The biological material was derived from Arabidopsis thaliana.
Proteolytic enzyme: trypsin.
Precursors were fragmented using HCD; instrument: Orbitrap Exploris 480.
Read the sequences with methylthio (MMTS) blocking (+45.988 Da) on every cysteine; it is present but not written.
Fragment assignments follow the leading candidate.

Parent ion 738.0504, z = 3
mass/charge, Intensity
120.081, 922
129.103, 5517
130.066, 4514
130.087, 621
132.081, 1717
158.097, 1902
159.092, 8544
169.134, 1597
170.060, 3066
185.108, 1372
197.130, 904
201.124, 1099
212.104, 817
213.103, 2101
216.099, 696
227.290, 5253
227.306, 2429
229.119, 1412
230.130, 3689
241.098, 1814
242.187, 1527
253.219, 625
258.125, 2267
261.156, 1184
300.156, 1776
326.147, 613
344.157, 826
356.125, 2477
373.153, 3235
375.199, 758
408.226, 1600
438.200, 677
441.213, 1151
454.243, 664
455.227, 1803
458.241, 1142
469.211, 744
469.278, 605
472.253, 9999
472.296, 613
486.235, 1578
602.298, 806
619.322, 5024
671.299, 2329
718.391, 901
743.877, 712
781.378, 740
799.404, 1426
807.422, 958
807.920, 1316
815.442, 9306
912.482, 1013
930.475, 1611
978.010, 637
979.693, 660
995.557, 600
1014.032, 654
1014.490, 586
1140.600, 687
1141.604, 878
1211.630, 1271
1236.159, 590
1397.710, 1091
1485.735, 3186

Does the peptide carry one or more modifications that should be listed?
No reportable modification.

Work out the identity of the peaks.
261.156 [y2 +NK]; 375.199 [y3 +N]; 472.253 [y4 +P]; 619.322 [y5 +F]; 718.391 [y6 +V]; 815.442 [y7 +P]; 408.226 [y7 2+]; 930.475 [y8 +D]; 1485.735 [y14]; 807.422 [y15 2+ +K]; 978.010 [y18 2+ +DII]; 258.125 [b2 +WA]; 373.153 [b3 +D]; 486.235 [b4 +I]; 1397.710 [b13]; 129.103 [y1-H2O]; 130.087 [y1-NH3]; 454.243 [y4-H2O]; 455.227 [y4-NH3]; 602.298 [y5-NH3]; 1014.490 [y9-NH3]; 230.130 [a2]; 458.241 [a4]; 169.134 [internal PV-CO]; 197.130 [internal PV]; 201.124 [internal DI-CO]; 212.104 [internal PN]; 216.099 [internal NT]; 229.119 [internal DI]; 242.187 [internal IK]; 300.156 [internal ADI]; 326.147 [internal PNN]; 120.081 [imm. F]; 159.092 [imm. W]; 807.920 [y15 2+ 13C]

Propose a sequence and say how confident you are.
WADIIKPGSVNTDPVFPNNK - confident